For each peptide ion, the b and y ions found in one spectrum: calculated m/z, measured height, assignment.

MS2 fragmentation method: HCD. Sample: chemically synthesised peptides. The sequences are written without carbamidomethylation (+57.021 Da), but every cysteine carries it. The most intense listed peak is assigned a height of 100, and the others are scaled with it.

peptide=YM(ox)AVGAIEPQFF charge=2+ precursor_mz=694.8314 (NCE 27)
m=166.086 h=27 y1
m=311.106 h=18 b2
m=313.155 h=65 y2
m=382.143 h=27 b3
m=441.213 h=6 y3
m=481.212 h=22 b4
m=538.266 h=100 y4
m=609.270 h=28 b6
m=667.309 h=13 y5
m=722.354 h=35 b7
m=851.397 h=68 b8
m=948.450 h=5 b9
m=1076.508 h=35 b10
m=1223.577 h=3 b11

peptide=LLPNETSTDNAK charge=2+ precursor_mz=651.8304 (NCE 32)
m=147.113 h=4 y1
m=218.150 h=2 y2
m=227.175 h=7 b2
m=332.193 h=6 y3
m=447.220 h=4 y4
m=538.746 h=100 y10^2
m=548.267 h=6 y5
m=595.288 h=4 y11^2
m=635.299 h=16 y6
m=736.347 h=21 y7
m=865.390 h=19 y8
m=979.433 h=25 y9
m=1076.485 h=31 y10
m=1189.570 h=2 y11

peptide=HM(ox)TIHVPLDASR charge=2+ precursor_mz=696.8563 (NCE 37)
m=175.119 h=19 y1
m=262.151 h=2 y2
m=285.102 h=22 b2
m=333.188 h=56 y3
m=386.149 h=7 b3
m=447.743 h=4 y8^2
m=448.215 h=5 y4
m=499.233 h=8 b4
m=561.299 h=3 y5
m=628.327 h=4 y11^2
m=636.292 h=8 b5
m=658.352 h=100 y6
m=735.361 h=5 b6
m=757.420 h=34 y7
m=894.479 h=51 y8
m=1007.563 h=17 y9
m=1108.611 h=35 y10